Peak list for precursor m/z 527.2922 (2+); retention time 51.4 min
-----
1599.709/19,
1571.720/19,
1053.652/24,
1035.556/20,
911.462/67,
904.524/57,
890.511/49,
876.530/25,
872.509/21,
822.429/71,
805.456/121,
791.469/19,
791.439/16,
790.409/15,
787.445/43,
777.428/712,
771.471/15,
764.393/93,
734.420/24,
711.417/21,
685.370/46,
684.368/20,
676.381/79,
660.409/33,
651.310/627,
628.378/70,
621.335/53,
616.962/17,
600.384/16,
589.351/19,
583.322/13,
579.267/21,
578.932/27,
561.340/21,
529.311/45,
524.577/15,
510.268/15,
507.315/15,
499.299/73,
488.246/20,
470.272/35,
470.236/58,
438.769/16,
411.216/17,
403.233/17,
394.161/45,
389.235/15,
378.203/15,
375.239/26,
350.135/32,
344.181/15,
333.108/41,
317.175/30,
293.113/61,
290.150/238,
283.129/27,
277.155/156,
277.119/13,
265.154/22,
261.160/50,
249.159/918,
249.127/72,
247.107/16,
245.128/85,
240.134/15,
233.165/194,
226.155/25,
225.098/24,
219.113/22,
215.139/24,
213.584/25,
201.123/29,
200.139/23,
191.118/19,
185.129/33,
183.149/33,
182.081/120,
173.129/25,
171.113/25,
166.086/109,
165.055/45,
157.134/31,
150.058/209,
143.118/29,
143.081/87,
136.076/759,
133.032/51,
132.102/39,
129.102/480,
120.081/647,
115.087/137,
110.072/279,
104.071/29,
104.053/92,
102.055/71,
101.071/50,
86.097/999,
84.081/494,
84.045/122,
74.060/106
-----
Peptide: YITSRIAVM (confidence 99%)
Modifications: none
Elemental formula: C47H80N12O13S
Precursor mass error: +0.9 ppm
Intensity explained: 46%
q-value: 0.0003
Protein: Cyclin-G-associated kinase (GAK, O14976)
Precursor neutral mass: 1052.570 Da
Order taken from the database: none
Peaks accounted for: imm(L/I) 86.097, a2 249.159, imm(Y) 136.076, y7 777.428, y1 150.058, b2 277.155, b7 805.456, imm(T) 74.060, imm(M) 104.053, y6 676.381, y2 249.127, b8 904.524, b5 621.335, y8 890.511, b7-18 787.445, internal IA 185.129, internal IA-28 157.134, internal AV-28 143.118, a8 876.530, internal AV 171.113, internal IT 215.139, b6 734.420, y8-18 872.509, y5 589.351, b7^2 403.233, b3 378.203

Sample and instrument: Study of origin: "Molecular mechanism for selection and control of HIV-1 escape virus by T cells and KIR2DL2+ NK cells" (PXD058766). The study's record names Homo sapiens and Human immunodeficiency virus 1. The peptides were measured without protease digestion. Acquired on Q Exactive HF.